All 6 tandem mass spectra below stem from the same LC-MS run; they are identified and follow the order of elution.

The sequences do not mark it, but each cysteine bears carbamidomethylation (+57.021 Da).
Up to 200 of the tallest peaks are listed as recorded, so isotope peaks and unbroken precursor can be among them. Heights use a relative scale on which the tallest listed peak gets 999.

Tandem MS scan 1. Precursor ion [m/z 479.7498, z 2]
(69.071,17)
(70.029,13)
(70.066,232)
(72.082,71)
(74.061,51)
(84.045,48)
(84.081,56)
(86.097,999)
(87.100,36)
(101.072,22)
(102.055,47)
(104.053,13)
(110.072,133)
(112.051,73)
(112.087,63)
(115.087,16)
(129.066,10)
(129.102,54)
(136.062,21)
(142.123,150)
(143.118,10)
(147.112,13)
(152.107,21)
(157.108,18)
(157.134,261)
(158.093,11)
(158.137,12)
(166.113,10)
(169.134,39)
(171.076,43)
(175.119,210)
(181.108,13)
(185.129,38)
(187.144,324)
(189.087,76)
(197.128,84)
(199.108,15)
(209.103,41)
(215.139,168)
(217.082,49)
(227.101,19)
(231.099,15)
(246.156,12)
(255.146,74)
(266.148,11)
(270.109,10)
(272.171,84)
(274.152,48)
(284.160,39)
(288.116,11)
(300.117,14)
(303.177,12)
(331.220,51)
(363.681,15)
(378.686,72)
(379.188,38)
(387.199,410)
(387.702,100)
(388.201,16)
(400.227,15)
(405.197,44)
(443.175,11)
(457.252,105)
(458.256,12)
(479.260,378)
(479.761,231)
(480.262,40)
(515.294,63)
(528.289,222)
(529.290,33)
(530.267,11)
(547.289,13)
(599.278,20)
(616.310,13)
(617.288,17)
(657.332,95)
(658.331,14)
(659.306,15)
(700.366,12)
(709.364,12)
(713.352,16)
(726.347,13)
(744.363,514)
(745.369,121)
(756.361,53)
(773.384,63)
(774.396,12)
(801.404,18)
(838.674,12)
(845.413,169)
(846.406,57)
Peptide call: ITSEAGQPR 0.99
Modified residues: none; Elemental formula: C39H67N13O15; Theoretical neutral mass: 957.4880 Da; Explained intensity: 57%; Protein: Non-ribosomal peptide synthase (MXAN_4414, Q1D438)
Peak labels:
86.097	immonium L/I
744.363	y7
187.144	a2
70.066	immonium P
528.289	y5
175.119	y1
845.413	y8
215.139	b2
745.369	y7 13C
457.252	y4
657.332	y6
272.171	y2
197.128	b2-H2O
189.087	int TS
255.146	y2-NH3
112.087	immonium R-NH3
74.061	immonium T
217.082	int SE
84.045	immonium E-H2O
102.055	immonium E
171.076	int TS-H2O
284.160	b3-H2O
87.100	immonium L/I 13C
529.290	y5 13C
101.072	immonium Q
157.108	y1-H2O
363.681	y7-H2O²⁺
400.227	y3
658.331	y6 13C
726.347	y7-H2O
458.256	y4 13C
158.093	y1-NH3
129.066	int AG

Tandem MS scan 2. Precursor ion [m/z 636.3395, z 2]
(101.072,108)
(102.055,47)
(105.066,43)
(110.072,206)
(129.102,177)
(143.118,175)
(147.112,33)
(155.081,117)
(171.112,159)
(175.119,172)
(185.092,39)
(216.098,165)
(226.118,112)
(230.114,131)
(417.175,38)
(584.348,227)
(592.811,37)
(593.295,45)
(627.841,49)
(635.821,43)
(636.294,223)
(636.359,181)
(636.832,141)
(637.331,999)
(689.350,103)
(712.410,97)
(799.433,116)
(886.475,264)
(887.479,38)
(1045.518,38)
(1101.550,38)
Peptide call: AVSQSSGAPLAGAR 0.90
Modified residues: none; Elemental formula: C52H90N18O19; Theoretical neutral mass: 1270.6630 Da; Explained intensity: 38%; Protein: Carboxypeptidase regulatory-like domain-containing protein (MXAN_7305, Q1CW05)
Peak labels:
886.475	y10
584.348	y6
143.118	a2
175.119	y1
216.098	int SQ
171.112	b2
799.433	y9
226.118	int GAP
101.072	immonium Q
712.410	y8
887.479	y10 13C
1101.550	y12

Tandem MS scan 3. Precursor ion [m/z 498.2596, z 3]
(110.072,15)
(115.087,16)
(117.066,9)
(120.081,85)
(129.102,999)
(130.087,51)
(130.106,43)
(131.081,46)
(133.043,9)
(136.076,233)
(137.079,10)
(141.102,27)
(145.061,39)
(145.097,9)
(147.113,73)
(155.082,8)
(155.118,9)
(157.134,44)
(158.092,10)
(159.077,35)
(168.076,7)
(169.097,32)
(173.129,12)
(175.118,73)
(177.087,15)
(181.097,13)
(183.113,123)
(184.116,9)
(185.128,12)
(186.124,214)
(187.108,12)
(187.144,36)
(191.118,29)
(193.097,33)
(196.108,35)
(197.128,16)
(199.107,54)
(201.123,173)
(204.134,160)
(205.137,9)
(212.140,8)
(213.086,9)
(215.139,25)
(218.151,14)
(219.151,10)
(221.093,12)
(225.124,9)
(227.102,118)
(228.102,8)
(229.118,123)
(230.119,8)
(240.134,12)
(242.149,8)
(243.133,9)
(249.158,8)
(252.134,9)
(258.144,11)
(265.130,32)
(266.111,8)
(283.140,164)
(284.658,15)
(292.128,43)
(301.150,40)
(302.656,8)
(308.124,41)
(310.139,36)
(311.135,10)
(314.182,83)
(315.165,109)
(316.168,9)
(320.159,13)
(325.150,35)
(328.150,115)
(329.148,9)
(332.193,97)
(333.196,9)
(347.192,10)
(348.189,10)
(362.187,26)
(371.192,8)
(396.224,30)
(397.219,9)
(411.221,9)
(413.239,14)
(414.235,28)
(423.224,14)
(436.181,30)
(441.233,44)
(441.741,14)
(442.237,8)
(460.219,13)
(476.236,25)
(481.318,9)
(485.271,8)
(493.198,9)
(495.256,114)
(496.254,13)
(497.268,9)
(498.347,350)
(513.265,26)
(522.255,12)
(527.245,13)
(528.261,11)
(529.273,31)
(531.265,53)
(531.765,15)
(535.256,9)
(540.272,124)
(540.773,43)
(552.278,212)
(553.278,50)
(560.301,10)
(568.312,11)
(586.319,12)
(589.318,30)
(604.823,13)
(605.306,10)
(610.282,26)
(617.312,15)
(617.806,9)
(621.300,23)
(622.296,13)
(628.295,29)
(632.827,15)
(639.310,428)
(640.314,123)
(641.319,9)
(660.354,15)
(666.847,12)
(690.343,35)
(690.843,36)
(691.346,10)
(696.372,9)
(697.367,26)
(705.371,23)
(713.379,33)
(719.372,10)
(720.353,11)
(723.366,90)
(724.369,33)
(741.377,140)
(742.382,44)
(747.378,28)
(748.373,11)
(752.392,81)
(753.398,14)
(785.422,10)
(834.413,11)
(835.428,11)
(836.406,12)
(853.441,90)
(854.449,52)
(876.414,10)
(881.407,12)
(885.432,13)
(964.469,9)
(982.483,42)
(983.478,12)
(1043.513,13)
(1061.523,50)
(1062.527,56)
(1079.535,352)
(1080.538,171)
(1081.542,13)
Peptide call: LDGKPETLSGYQGK 0.99
Modified residues: none; Elemental formula: C65H105N17O23; Theoretical neutral mass: 1491.7569 Da; Explained intensity: 74%; Protein: Glutathione peroxidase (MXAN_2389, Q1D9R4)
Peak labels:
129.102	y1-H2O
639.310	y6
1079.535	y10
136.076	immonium Y
186.124	y2-H2O
552.278	y5
201.123	a2
1080.538	y10 13C
204.134	y2
741.377	b7
540.272	y10²⁺
640.314	y6 13C
229.118	b2
227.102	int PE
328.150	int PET
495.256	y4
315.165	y3-NH3
332.193	y3
723.366	b7-H2O
853.441	y8
314.182	y3-H2O
752.392	y7
147.113	y1
1062.527	y10-H2O 13C
199.107	b4-NH3²⁺
531.265	y10-H2O²⁺
854.449	y8 13C
130.087	y1-NH3
1061.523	y10-H2O
553.278	y5 13C
441.233	int PETL
742.382	b7 13C
540.773	y10²⁺ 13C
292.128	int YQ
130.106	y1-H2O 13C
982.483	y9
308.124	int SGY
301.150	int DGK
145.061	int SG
310.139	int PET-H2O
690.843	y13²⁺ 13C
187.144	int TL-CO
690.343	y13²⁺
724.369	b7-H2O 13C
713.379	a7
193.097	int GY-CO
436.181	int SGYQ
396.224	b4-H2O
414.235	b4
362.187	b7-H2O²⁺
215.139	int TL
621.300	y6-H2O
197.128	int TL-H2O
632.827	y12²⁺
531.765	y10-H2O²⁺ 13C
753.398	y7 13C
320.159	y6²⁺
1081.542	y10 13C2
187.108	y2-NH3
221.093	int GY
836.406	y8-NH3
983.478	y9 13C
258.144	a3
835.428	y8-H2O
691.346	y13²⁺ 13C2
137.079	immonium Y 13C
964.469	y9-H2O
641.319	y6 13C2
316.168	y3-NH3 13C
117.066	int SG-CO
333.196	y3 13C
205.137	y2 13C
535.256	y5-NH3
442.237	int PETL 13C
371.192	b7²⁺
230.119	b2 13C

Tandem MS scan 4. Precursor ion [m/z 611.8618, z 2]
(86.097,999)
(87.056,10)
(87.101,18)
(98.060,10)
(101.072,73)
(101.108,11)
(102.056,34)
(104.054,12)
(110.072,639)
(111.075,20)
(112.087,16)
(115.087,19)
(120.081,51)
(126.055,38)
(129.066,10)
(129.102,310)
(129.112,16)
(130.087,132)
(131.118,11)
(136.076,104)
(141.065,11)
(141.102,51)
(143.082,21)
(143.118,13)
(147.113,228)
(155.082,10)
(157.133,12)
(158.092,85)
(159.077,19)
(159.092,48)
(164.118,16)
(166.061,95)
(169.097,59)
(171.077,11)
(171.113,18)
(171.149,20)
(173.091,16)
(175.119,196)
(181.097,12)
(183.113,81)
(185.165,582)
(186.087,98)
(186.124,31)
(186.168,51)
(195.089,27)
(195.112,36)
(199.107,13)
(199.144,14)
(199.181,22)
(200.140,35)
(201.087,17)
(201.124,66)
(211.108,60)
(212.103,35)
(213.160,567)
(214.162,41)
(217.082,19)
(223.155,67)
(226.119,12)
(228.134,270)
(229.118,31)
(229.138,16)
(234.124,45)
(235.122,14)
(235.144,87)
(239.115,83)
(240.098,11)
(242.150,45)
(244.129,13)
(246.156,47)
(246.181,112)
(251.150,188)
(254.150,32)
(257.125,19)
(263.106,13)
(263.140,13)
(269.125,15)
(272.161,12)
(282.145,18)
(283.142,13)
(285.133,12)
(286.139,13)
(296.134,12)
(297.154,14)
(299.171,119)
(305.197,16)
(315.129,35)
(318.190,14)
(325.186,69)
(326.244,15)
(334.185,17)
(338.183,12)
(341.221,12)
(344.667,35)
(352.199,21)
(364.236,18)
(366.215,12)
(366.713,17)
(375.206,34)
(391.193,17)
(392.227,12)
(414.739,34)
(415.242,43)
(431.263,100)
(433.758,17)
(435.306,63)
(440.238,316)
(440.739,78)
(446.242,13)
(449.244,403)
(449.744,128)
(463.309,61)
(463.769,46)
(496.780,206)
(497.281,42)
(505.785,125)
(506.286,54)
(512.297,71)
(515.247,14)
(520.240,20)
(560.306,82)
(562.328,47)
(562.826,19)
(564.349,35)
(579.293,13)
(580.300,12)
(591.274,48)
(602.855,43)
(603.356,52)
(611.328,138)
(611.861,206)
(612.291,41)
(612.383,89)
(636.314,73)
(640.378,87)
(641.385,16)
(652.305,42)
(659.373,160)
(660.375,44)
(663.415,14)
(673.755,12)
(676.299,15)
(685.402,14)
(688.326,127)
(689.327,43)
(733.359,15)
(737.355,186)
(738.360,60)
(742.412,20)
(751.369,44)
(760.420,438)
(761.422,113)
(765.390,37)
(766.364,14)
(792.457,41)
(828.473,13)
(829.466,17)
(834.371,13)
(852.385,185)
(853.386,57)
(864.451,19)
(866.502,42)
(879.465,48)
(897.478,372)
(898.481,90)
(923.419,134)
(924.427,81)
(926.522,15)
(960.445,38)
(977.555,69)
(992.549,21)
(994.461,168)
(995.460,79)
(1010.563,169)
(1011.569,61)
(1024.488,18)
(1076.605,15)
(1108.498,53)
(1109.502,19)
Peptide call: VIIHTVEGQVK 0.99
Modified residues: none; Elemental formula: C55H95N15O16; Theoretical neutral mass: 1221.7081 Da; Explained intensity: 63%; Protein: Uncharacterized protein (MXAN_5876, Q1D010)
Peak labels:
86.097	immonium L/I
110.072	immonium H
185.165	a2
213.160	b2
760.420	y7
449.244	y8²⁺
897.478	y8
440.238	y8-H2O²⁺
129.102	y1-H2O
147.113	y1
611.861	p²⁺
496.780	y9-H2O²⁺
251.150	int IH
1010.563	y9
659.373	y6
130.087	y1-NH3
449.744	y8²⁺ 13C
505.785	y9²⁺
761.422	y7 13C
246.181	y2
431.263	y4
186.087	int GQ
898.481	y8 13C
158.092	int GQ-CO
239.115	int HT
560.306	y5
183.113	int TV-H2O
440.739	y8-H2O²⁺ 13C
101.072	immonium Q
223.155	int IH-CO
201.124	int TV
1011.569	y9 13C
211.108	int VE-H2O
506.286	y9²⁺ 13C
603.356	p-H2O²⁺ 13C
186.168	a2 13C
879.465	y8-H2O
562.328	y10²⁺
660.375	y6 13C
602.855	p-H2O²⁺
497.281	y9-H2O²⁺ 13C
792.457	b7
214.162	b2 13C
564.349	b5
315.129	int EGQ
102.056	immonium E
229.118	int VE
352.199	int IHT
992.549	y9-H2O
742.412	y7-H2O
111.075	immonium H 13C
562.826	y10²⁺ 13C
364.236	int IIH
87.101	immonium L/I 13C
334.185	int IHT-H2O
1076.605	b10
326.244	b3
663.415	b6
286.139	int VEG
338.183	int HTV
101.108	immonium K
Likely interfering peptide: INAADTGQFER, 2+, precursor 611.30. Ions: y1 175.119, b2 228.134, b3 299.171, y5 636.314, y6 737.355, y7 852.385, y8 923.419, y9 994.461, y10 1108.498

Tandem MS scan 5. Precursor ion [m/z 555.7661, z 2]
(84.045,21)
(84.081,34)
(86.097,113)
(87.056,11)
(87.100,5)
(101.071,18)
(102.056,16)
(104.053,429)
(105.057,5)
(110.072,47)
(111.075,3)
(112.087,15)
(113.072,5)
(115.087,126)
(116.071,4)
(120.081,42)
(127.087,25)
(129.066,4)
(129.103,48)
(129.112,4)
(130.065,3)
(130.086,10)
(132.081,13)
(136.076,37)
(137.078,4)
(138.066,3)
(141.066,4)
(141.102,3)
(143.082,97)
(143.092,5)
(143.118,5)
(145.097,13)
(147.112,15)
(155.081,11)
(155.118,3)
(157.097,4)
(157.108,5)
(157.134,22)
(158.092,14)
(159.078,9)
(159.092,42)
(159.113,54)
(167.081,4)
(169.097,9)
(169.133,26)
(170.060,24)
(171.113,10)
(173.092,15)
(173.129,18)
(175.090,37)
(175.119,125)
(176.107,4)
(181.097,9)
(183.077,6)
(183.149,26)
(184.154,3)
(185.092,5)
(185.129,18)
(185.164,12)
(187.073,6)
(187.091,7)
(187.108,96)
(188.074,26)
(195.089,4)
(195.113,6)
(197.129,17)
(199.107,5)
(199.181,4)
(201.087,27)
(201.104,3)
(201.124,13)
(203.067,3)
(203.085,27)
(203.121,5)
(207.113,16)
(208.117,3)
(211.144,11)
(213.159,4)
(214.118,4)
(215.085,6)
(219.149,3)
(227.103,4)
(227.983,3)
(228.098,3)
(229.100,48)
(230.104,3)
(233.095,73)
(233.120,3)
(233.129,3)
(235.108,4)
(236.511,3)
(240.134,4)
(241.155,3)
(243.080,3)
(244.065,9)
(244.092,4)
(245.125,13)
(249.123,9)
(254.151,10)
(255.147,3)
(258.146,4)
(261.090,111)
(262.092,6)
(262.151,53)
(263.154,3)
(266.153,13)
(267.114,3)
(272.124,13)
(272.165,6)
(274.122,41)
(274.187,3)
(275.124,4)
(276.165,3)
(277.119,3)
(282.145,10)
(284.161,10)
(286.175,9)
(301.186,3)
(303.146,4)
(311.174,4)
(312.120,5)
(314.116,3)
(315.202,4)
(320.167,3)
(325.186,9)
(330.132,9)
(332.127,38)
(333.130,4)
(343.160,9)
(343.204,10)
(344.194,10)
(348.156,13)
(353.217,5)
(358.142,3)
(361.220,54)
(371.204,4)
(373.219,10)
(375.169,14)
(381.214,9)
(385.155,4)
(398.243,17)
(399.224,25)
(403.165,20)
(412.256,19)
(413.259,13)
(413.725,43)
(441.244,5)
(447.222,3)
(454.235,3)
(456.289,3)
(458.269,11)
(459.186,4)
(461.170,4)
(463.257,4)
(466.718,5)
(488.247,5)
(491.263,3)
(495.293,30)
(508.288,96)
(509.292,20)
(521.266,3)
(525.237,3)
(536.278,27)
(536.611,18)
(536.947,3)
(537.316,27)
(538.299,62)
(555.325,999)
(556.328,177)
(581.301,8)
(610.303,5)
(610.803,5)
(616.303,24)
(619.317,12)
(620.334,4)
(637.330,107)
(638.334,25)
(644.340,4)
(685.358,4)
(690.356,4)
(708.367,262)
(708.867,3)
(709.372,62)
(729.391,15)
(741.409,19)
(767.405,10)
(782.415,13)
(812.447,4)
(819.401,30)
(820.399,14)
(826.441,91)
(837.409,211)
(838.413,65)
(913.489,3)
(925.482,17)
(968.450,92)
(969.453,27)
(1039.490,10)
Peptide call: AAMEAEFVSR 0.99
Modified residues: none; Elemental formula: C47H75N13O16S; Theoretical neutral mass: 1109.5175 Da; Explained intensity: 46%
Peak labels:
104.053	immonium M
708.367	y6
837.409	y7
115.087	a2
175.119	y1
261.090	int ME
637.330	y5
143.082	b2
508.288	y4
968.450	y8
233.095	int ME-CO
838.413	y7 13C
709.372	y6 13C
361.220	y3
262.151	y2
120.081	immonium F
274.122	b3
332.127	int AME
175.090	int AM-CO
819.401	y7-H2O
201.087	int EA
969.453	y8 13C
203.085	int AM
638.334	y5 13C
84.045	immonium E-H2O
509.292	y4 13C
403.165	b4
102.056	immonium E
112.087	immonium R-NH3
173.092	int EA-CO
820.399	y7-H2O 13C
158.092	y1-NH3
375.169	a4
348.156	int AEF
245.125	y2-NH3
619.317	y5-H2O
1039.490	y9
344.194	y3-NH3
330.132	int EAE
249.123	int EF-CO
183.077	int EA-H2O
262.092	int ME 13C
105.057	immonium M 13C
312.120	int EAE-H2O
157.108	y1-H2O
129.112	immonium R
461.170	int MEAE
333.130	int AME 13C
690.356	y6-H2O
275.124	b3 13C
385.155	b4-H2O
263.154	y2 13C
314.116	int AME-H2O
491.263	y4-NH3
447.222	int AEFV
243.080	int ME-H2O
277.119	int EF
Likely interfering peptide: SVVPLQDTPR, 2+, precursor 556.31. Ions: b2 187.108, b3 286.175, y3 373.219, y4 488.247, y5 616.303, y6 729.391, y7 826.441

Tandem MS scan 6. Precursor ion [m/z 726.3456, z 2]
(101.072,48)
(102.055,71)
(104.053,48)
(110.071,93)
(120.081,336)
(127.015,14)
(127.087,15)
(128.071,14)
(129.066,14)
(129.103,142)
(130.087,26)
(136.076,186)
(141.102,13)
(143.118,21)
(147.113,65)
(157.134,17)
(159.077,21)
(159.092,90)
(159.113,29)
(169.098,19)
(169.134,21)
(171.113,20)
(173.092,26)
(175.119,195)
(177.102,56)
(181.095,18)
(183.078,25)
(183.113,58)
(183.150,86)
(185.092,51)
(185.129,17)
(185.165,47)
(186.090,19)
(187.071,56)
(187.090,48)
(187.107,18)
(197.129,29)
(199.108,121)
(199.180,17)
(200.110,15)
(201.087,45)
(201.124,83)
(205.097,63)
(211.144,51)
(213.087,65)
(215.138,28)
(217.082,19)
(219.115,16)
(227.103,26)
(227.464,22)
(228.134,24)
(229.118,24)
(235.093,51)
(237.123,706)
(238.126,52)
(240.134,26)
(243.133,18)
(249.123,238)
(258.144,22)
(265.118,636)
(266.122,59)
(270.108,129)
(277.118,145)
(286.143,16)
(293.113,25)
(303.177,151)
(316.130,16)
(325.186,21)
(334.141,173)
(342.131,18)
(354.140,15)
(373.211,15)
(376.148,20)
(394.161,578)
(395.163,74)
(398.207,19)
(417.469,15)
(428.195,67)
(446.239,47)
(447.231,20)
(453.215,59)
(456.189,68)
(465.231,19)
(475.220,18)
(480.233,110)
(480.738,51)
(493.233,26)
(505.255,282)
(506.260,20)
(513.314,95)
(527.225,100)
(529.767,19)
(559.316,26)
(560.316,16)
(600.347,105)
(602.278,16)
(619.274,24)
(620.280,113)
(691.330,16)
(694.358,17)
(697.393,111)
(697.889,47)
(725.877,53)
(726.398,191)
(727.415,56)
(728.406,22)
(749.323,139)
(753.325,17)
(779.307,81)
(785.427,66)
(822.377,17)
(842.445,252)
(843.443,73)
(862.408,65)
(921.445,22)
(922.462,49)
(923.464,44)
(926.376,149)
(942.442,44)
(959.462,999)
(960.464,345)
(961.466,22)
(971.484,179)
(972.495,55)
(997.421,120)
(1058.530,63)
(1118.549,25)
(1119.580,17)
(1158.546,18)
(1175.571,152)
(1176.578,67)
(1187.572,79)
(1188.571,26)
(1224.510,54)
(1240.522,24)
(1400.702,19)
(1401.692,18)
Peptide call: FEGFEGGQSPLQR 0.90
Modified residues: none; Elemental formula: C64H94N18O21; Theoretical neutral mass: 1450.6841 Da; Explained intensity: 22%; Protein: Large ribosomal subunit protein uL15 (rplO, Q1D756)
Peak labels:
120.081	immonium F
842.445	y8
249.123	a2
175.119	y1
971.484	y9
334.141	b3
1175.571	y11
303.177	y2
277.118	b2
600.347	y5
513.314	y4
843.443	y8 13C
102.055	immonium E
1176.578	y11 13C
785.427	y7
972.495	y9 13C
101.072	immonium Q
728.406	y6
1158.546	y11-NH3
316.130	b3-H2O

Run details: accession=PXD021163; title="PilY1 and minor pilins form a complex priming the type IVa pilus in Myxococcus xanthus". The sample was sourced from Myxococcus xanthus DK 1622. Sample details: strain: DK1622 derivative. Digestion protease: trypsin. Spectra were acquired on Q Exactive.